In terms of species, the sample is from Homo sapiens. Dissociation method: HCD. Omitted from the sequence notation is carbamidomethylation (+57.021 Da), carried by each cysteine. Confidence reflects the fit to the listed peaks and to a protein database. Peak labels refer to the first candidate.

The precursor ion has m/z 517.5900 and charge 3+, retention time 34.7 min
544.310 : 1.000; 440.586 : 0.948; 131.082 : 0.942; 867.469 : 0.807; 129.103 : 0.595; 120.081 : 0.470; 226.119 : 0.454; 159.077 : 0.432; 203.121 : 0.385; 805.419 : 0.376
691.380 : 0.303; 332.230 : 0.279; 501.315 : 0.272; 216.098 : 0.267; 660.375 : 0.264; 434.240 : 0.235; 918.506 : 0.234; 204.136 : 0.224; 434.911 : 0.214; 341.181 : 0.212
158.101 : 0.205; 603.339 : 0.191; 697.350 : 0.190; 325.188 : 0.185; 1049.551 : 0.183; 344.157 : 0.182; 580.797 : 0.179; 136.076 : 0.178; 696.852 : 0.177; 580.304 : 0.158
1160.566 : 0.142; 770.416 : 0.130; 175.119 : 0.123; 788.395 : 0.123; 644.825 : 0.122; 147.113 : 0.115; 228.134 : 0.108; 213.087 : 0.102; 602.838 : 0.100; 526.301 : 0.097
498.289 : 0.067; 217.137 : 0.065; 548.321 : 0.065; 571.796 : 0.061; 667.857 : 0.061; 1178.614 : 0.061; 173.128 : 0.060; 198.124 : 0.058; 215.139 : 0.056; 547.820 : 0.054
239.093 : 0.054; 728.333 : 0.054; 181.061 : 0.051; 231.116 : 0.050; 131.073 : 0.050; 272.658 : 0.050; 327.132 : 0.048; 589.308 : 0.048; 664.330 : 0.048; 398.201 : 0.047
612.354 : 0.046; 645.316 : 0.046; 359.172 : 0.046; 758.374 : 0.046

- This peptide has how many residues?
  The peptide is 14 residues long.

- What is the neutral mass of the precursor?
  That works out to 1549.748 Da: (m/z − 1.00728) × 3.

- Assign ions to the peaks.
  Imm-F 120.081, y1-H2O 129.103, a2 131.082, y1 147.113, b2 159.077, y2 204.136, int(PD) 213.087, int(SQ) 216.098, int(LN) 228.134, y5++ 272.658, y3 332.230, int(PDK) 341.181, int(SQQ) 344.157, int(NFP) 359.172, int(PDKG) 398.201, y5-H2O 526.301, y5 544.310, y10-H2O++ 580.304, y10-NH3++ 580.797, y10++ 589.308, y11-NH3++ 644.825, y6 691.380, y12++ 696.852, y12++ isotope 697.350, b7-H2O 728.333, y7-NH3 788.395, y7 805.419, y8 918.506, y9 1049.551, y10-NH3 1160.566

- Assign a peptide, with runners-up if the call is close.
  SASQQMLNFPDKGK
Match confidence: probable, 90%